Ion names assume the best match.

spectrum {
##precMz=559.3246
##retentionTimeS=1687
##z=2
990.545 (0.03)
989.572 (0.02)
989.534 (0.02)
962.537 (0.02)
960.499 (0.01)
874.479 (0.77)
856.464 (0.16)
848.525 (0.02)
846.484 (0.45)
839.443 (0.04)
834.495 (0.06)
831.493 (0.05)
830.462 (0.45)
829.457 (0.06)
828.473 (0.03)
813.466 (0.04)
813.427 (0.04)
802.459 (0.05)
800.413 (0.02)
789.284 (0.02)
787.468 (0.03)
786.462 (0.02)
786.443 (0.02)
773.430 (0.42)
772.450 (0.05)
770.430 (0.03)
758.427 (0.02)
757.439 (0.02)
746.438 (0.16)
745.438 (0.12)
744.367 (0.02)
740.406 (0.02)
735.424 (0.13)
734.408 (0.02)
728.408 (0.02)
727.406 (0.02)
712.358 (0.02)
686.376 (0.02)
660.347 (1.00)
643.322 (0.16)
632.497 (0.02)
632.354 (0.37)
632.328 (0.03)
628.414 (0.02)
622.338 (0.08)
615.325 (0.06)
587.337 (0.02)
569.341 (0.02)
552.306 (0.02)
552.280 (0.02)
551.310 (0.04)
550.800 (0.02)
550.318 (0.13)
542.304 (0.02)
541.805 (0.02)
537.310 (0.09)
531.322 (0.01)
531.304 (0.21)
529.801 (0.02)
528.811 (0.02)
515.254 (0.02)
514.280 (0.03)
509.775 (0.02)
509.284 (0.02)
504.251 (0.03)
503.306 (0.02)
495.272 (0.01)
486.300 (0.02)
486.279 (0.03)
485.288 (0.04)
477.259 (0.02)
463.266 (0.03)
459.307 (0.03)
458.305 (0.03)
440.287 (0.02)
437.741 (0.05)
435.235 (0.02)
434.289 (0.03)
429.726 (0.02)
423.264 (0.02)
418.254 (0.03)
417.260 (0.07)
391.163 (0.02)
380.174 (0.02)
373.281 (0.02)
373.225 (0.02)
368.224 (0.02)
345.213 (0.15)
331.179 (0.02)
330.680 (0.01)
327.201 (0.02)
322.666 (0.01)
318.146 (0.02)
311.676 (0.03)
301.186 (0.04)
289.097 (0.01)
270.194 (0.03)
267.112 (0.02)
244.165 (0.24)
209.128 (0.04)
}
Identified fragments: 244.165 = y2+ +PK, 345.213 = y3+ +T, 587.337 = y5+ +EI, 270.194 = b2+ +RL, 417.260 = b3+ +F, 531.304 = b4+ +N, 660.347 = b5+ +E, 330.680 = b5++, 773.430 = b6+ +I, 874.479 = b7+ +T, 437.741 = b7++, 327.201 = y3-H2O+, 440.287 = y4-H2O+, 514.280 = b4-NH3+, 643.322 = b5-NH3+, 856.464 = b7-H2O+, 477.259 = b8-H2O++, 503.306 = a4+, 632.354 = a5+, 745.438 = a6+, 846.484 = a7+, 550.318 = p-H2O++, 391.163 = internal FNE
Peptide: RLFNEITPK
Posterior probability: 0.99
Next best: none in contention
Modifications: none
Bond coverage: 6 of 8
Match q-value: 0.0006
Order not shown by the fragments: R1-L2, P8-K9

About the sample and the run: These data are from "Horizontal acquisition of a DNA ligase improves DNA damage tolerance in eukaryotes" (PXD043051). The biological material was derived from Adineta vaga. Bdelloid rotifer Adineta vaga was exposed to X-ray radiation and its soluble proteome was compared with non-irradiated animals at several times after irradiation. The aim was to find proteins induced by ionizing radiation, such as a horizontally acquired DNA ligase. Conditions of this sample: material: whole animal soluble protein extract. Peptides were generated by digestion with trypsin. Tandem mass spectra were obtained on timsTOF Pro.